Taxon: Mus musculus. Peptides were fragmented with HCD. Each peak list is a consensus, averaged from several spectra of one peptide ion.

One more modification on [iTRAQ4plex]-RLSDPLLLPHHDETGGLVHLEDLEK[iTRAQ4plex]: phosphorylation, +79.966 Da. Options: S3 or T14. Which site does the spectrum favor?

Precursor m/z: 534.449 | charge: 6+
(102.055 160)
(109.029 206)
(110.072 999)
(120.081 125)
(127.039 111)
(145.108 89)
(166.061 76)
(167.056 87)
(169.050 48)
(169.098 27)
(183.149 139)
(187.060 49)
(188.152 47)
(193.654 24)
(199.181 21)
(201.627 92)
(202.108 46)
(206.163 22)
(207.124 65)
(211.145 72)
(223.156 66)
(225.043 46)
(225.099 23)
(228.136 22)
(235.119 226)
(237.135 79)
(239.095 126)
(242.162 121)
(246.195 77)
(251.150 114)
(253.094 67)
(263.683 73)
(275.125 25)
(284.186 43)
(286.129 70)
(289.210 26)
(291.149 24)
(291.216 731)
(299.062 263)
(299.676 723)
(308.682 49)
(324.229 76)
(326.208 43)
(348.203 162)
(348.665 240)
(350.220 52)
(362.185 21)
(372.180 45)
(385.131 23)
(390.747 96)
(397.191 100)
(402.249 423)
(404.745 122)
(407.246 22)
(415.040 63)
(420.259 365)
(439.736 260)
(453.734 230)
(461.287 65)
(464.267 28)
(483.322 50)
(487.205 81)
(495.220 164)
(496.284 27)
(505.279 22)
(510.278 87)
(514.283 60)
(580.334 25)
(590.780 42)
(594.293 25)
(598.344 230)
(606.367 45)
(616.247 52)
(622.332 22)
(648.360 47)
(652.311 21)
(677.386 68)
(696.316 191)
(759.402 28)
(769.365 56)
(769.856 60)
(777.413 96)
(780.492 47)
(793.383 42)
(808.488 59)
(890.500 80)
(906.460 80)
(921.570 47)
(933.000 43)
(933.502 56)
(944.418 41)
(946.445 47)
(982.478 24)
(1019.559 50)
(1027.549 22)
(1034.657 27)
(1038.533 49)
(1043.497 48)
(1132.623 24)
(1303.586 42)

The site that agrees with b4++ at 348.665, b6++ at 453.734 and b4 at 696.316 is S3 and not T14. The modification lies on S3, hence [iTRAQ4plex]-RLS[Phospho]DPLLLPHHDETGGLVHLEDLEK[iTRAQ4plex].

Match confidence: high
Fragment ions: 102.055 = imm. E | 110.072 = imm. H | 145.108 = tag ion | 183.149 = PL-CO internal | 201.627 = y2-H2O++ | 207.124 = PH-CO internal | 211.145 = PL internal | 223.156 = HL-CO internal | 225.099 = HD-CO internal | 228.136 = GGL internal | 235.119 = PH internal | 237.135 = VH internal | 242.162 = b3-H3PO4++ | 251.150 = HL internal | 253.094 = HD internal | 275.125 = HH internal | 291.149 = b3++ | 291.216 = y1 | 299.676 = b4-H3PO4++ | 324.229 = PLL internal | 348.203 = b5-H3PO4++ | 348.665 = b4++ | 350.220 = LVH internal | 372.180 = PHH internal | 397.191 = b5++ | 402.249 = y2-H2O | 404.745 = b6-H3PO4++ | 407.246 = GLVH internal | 420.259 = y2 | 453.734 = b6++ | 461.287 = b7-H3PO4++ | 483.322 = b3-H3PO4 | 487.205 = PHHD internal | 495.220 = HLED internal | 505.279 = y7-H2O++ | 510.278 = b7++ | 514.283 = y7++ | 598.344 = b4-H3PO4 | 616.247 = PHHDE internal | 648.360 = y4 | 677.386 = y11++ | 696.316 = b4 | 759.402 = y5-H2O | 777.413 = y5 | 793.383 = b5 | 808.488 = b6-H3PO4 | 890.500 = y6 | 906.460 = b6 | 921.570 = b7-H3PO4 | 933.000 = b16-H3PO4++ | 933.502 = b16-H3PO4++ isotope | 1019.559 = b7 | 1027.549 = y7 | 1034.657 = b8-H3PO4 | 1038.533 = b17++ | 1132.623 = b8